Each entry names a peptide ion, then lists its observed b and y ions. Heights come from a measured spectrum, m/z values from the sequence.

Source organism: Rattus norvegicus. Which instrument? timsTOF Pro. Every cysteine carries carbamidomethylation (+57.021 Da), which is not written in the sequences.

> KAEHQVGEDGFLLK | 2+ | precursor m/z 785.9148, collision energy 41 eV
BEGIN PEAKS
260.197, 100 y2
466.241, 19 b4
577.371, 64 y5
594.299, 39 b5
693.368, 44 b6
821.440, 32 y7
878.462, 38 y8
879.432, 7 b8
977.530, 31 y9
994.459, 41 b9
1051.480, 49 b10
1198.549, 25 b11
1311.633, 35 b12
END PEAKS

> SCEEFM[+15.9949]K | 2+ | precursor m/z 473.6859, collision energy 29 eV
BEGIN PEAKS
248.070, 46 b2
294.148, 35 y2
377.113, 53 b3
441.217, 100 y3
506.155, 42 b4
570.259, 94 y4
653.224, 40 b5
699.302, 75 y5
800.259, 25 b6
859.332, 36 y6
END PEAKS

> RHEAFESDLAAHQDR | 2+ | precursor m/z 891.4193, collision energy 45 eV
BEGIN PEAKS
626.300, 99 y5
697.338, 49 y6
857.390, 49 b7
925.449, 52 y8
1085.501, 57 b9
1141.523, 100 y10
1227.575, 37 b11
1288.592, 67 y11
1488.671, 83 y13
END PEAKS

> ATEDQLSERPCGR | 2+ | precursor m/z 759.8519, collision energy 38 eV
BEGIN PEAKS
392.171, 62 y3
489.224, 98 y4
545.220, 100 b5
645.325, 92 y5
1030.480, 94 b9
1102.542, 100 y9
END PEAKS

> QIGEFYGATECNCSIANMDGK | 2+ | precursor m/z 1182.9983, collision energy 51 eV
BEGIN PEAKS
428.214, 20 b4
564.245, 45 y5
575.282, 20 b5
635.282, 100 y6
748.366, 53 y7
866.404, 54 b8
967.452, 40 b9
1109.471, 44 y10
1627.651, 23 y15
END PEAKS

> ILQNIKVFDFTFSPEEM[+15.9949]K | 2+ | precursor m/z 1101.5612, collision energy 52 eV
BEGIN PEAKS
294.148, 42 y2
355.234, 36 b3
423.191, 79 y3
469.277, 43 b4
552.233, 32 y4
582.361, 16 b5
649.286, 100 y5
710.456, 28 b6
736.318, 24 y6
809.524, 11 b7
883.387, 28 y7
956.593, 4 b8
984.434, 15 y8
1071.620, 26 b9
1131.503, 12 y9
1218.688, 6 b10
1246.530, 25 y10
1319.736, 28 b11
1393.598, 38 y11
1492.667, 44 y12
1553.836, 23 b13
1620.761, 24 y13
END PEAKS

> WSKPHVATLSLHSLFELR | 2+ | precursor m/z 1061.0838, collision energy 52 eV
BEGIN PEAKS
288.203, 62 y2
402.214, 97 b3
499.266, 92 b4
735.394, 100 b6
764.430, 80 y6
806.431, 38 b7
907.478, 14 b8
1020.562, 35 b9
1315.737, 91 y11
END PEAKS